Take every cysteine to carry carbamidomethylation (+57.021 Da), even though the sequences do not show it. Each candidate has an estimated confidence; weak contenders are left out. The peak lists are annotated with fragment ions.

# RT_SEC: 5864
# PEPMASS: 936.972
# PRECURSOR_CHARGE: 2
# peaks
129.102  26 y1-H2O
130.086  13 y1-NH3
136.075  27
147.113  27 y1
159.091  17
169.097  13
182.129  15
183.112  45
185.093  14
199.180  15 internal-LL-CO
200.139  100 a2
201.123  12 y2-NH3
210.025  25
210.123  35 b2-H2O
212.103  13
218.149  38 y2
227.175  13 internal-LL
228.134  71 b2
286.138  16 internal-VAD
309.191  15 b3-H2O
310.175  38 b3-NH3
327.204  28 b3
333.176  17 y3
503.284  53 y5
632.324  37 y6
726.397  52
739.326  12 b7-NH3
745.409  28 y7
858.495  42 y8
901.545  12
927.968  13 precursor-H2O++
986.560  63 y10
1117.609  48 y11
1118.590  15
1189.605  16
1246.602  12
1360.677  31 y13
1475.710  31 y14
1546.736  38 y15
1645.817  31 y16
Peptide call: QVVADNEMGALLEGLDAK
Confidence in the match: high
Molecular formula: C79H133N21O29S
Intensity explained: 77%
Bonds covered: 13 of 17
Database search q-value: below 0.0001
Protein match: CobN/magnesium chelatase domain-containing protein (PANT1444_LOCUS16358, A0A7S0F2E2)
Protein's organism: Phaeocystis antarctica
Precursor neutral mass: 1871.929 Da
Residues the ladder does not order: Q1-V2, N6-E7, G9-A10, G14-L15

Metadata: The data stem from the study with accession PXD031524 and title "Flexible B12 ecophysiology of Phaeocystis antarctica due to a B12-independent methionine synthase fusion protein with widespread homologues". Biological source: Phaeocystis antarctica. The proteins underwent trypsin digestion. Instrument = Q Exactive.